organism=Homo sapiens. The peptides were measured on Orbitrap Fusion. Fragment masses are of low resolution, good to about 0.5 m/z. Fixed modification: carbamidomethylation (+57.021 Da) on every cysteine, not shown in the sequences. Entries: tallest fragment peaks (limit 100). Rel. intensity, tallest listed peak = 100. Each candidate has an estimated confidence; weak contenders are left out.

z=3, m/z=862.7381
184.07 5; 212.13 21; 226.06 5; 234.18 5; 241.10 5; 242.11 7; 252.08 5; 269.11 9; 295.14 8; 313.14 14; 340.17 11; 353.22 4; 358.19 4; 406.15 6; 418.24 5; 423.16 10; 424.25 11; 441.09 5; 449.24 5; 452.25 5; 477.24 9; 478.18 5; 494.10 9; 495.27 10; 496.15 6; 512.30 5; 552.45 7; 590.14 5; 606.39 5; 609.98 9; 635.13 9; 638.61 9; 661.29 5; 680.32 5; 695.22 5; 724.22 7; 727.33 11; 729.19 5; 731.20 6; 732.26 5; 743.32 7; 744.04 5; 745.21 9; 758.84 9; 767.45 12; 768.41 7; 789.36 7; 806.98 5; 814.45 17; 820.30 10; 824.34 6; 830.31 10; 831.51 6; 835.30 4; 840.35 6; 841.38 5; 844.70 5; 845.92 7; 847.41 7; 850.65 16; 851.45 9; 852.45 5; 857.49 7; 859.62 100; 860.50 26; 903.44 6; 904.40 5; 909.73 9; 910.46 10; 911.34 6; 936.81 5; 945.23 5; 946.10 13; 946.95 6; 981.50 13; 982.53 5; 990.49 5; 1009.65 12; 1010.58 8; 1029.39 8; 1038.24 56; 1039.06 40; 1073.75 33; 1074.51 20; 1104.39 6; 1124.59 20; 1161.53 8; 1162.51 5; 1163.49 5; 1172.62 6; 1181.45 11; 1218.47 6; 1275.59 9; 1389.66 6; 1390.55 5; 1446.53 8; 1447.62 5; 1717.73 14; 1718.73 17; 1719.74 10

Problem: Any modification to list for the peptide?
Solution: Yes, the peptide carries a heavy SILAC label on R31 and a heavy SILAC label on K33.

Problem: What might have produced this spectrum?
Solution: AGPNTAGGAATPSSGGGGGGGGSGGGAGGER[Label:13C(6)15N(4)]PK[Label:13C(6)15N(2)]
Match confidence: very strong

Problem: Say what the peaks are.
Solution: 859.62 -> y22²⁺, 1038.24 -> y27²⁺, 1073.75 -> y28²⁺, 1718.73 -> y22 isotope, 850.65 -> y22-H2O²⁺, 1717.73 -> y22, 1009.65 -> y26²⁺, 767.45 -> y20²⁺, 340.17 -> b4, 1181.45 -> y30²⁺, 820.30 -> y31³⁺, 495.27 -> b6-NH3, 423.16 -> b5-H2O, 909.73 -> y23²⁺, 638.61 -> y16²⁺, 1275.59 -> y16, 758.84 -> y20-NH3²⁺ or y20-H2O²⁺, 609.98 -> y15²⁺, 494.10 -> b6-H2O, 1161.53 -> y14, 1446.53 -> y19, 789.36 -> y8, 903.44 -> y10, 1389.66 -> y18, 1218.47 -> y15, 252.08 -> y2, 234.18 -> y2-H2O, 226.06 -> b3, 1390.55 -> y18 isotope, 512.30 -> b6, 418.24 -> y3, 990.49 -> y11, 452.25 -> y10²⁺, 441.09 -> b5, 1447.62 -> y19 isotope, 1162.51 -> y14 isotope, 680.32 -> b9-NH3, 661.29 -> y6